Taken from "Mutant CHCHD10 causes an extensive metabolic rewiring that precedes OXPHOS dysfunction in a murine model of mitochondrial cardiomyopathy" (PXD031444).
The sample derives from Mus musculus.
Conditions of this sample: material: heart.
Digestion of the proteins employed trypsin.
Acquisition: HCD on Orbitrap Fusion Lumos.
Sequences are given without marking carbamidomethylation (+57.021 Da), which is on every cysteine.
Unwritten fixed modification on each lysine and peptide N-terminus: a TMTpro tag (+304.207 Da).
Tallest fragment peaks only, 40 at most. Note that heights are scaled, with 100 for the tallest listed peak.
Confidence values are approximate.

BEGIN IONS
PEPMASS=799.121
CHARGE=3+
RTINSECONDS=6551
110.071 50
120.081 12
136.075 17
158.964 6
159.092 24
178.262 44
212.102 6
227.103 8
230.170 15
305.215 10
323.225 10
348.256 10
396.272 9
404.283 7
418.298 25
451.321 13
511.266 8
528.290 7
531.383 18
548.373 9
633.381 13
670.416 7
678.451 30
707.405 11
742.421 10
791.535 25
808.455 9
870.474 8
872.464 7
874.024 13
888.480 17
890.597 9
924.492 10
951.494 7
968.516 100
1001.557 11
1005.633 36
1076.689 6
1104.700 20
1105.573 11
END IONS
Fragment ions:
* 528.290 = y4
* 742.421 = y6
* 968.516 = y8
* 1105.573 = y9
* 418.298 = b1
* 531.383 = b2
* 678.451 = b3
* 791.535 = b4
* 890.597 = b5
* 1005.633 = b6
* 1104.700 = b7
* 511.266 = y4-17
* 951.494 = y8-17
* 227.103 = internal PE
* 110.071 = imm H
* 120.081 = imm F
* 159.092 = imm W
* 305.215 = intact tag
Interpretation: LIFIVDVWHPELTPQQR (0.99)
Modifications: only the fixed ones; Theoretical neutral mass: 2394.3384 Da; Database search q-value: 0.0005; Species: Mus musculus; Precursor neutral mass: 2394.341 Da